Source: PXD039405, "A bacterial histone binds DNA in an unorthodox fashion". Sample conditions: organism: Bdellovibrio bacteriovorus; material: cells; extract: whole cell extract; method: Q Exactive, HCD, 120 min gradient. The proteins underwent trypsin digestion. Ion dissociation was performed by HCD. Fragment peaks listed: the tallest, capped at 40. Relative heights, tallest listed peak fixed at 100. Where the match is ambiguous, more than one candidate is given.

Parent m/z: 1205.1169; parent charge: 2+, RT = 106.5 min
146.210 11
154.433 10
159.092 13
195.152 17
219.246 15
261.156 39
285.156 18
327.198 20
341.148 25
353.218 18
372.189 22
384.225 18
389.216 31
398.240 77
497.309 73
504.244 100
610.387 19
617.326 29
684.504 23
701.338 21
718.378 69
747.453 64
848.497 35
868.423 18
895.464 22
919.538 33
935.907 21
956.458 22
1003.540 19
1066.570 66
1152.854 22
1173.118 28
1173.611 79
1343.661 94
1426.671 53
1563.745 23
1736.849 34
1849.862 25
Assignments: 261.156 = y2 +NK; 389.216 = y3 +Q; 504.244 = y4 +D; 617.326 = y5 +I; 718.378 = y6 +T; 1003.540 = y8 +VW; 1343.661 = y12; 327.198 = b4; 398.240 = b5 +A; 497.309 = b6 +V; 610.387 = b7 +I; 747.453 = b8 +H; 848.497 = b9 +T; 919.538 = b10 +A; 1066.570 = b11 +M[Oxidation]; 372.189 = y3-NH3; 701.338 = y6-NH3; 1173.118 = precursor-CH4SO++; 341.148 = int. PAGD; 159.092 = W immonium
Top candidate: AAAIAVIHTAM[Oxidation]PAGDVWTIDQNK
Estimated confidence: high, 99%
Elemental formula: C106H169N29O33S | Theoretical neutral mass: 2408.2158 Da | Precursor error: +1.4 ppm | Intensity explained: 66% | Source protein: Type IV fimbrial subunit (pilA, D3K481)